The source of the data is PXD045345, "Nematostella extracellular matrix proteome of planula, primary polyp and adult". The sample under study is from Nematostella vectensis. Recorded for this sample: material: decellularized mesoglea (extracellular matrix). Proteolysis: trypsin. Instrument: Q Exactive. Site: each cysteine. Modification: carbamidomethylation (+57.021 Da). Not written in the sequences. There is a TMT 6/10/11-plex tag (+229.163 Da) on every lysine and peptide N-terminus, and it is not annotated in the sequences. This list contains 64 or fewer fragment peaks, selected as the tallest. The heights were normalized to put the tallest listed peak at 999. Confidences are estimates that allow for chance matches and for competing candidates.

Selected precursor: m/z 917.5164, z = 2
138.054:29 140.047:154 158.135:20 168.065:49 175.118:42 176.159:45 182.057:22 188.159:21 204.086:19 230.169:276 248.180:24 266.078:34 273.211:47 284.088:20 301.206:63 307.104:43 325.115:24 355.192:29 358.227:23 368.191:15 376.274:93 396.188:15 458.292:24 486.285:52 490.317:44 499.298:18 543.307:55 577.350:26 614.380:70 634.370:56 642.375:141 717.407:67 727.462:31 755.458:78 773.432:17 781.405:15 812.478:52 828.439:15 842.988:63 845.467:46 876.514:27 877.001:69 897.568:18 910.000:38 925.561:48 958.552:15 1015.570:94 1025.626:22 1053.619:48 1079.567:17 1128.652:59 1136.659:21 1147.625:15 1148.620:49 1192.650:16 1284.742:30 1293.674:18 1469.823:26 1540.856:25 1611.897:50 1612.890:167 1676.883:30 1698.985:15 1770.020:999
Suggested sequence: AGQGVIGLQM(ox)GSNK (confidence 99%)
Calculated monoisotopic mass: 1833.0184 Da | Protein's organism: Nematostella vectensis | Precursor neutral mass: 1833.018 Da
Assignments:
ion	m/z
y1	376.274
y2	490.317
y3	577.350
y4	634.370
y5	781.405
y8	1079.567
y9	1192.650
b1	301.206
b2	358.227
b3	486.285
b4	543.307
b5	642.375
b6	755.458
b7	812.478
b8	925.561
b9	1053.619
y5-64	717.407
y6-64	845.467
y7-64	958.552
y8-64	1015.570
y9-64	1128.652
y11-64	1284.742
y13-64	1469.823
b10-64	1136.659
a1	273.211
a3	458.292
a5	614.380
a6	727.462
a8	897.568
a9	1025.626
tag ion	230.169